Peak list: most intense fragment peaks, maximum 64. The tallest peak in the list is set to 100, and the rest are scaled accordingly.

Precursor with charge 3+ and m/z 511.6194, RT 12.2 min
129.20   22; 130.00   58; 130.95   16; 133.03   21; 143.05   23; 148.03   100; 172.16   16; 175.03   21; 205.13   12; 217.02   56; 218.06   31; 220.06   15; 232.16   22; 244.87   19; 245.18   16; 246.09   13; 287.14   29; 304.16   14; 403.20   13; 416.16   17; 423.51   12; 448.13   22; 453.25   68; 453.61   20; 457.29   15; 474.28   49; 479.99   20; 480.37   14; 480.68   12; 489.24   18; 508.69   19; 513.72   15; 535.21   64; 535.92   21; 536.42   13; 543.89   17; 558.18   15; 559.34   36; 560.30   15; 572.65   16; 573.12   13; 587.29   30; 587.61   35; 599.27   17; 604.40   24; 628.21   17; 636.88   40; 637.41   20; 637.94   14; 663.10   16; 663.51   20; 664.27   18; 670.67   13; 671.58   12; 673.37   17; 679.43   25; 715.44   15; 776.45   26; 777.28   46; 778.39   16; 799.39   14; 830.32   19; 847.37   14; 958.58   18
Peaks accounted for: y1 +E = 148.03, b2 +FR = 304.16, b3 +V = 403.20, b4 +A = 474.28, b5 +I = 587.29, b6 +K = 715.44, b8 +DK = 958.58, b8(2+) = 479.99, b9(2+) +Q = 543.89, b11(2+) +EG = 636.88, y5-NH3 = 558.18, b2-NH3 = 287.14
Proposed sequence: FRVAIKDKQEGIE (prob. 99%)
PTMs: none; Chemical formula: C68H113N19O21; Calculated mass: 1531.8358 Da; Error: +0.3 ppm; Matched intensity: 24%; Bonds covered: 9 of 12; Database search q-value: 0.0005; From protein: DNA-directed RNA polymerase II subunit RPB11-a (POLR2J, P52435); Position in protein: 105-117; Precursor neutral mass: 1531.836 Da

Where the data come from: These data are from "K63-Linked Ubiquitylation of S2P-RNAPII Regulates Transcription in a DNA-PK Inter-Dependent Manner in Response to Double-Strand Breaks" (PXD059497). The analysed material came from Homo sapiens. Sample details: strain: U2OS; material: cell lysate immunoprecipitate; treatment: neocarzinostatin; time: 2 h; antibody: S2P-RNAPII; extract: immunoprecipitation, on-bead digestion. enzyme=trypsin. Which instrument and fragmentation? Orbitrap Fusion Lumos and HCD. The fragment scans are low resolution (about ±0.5 m/z).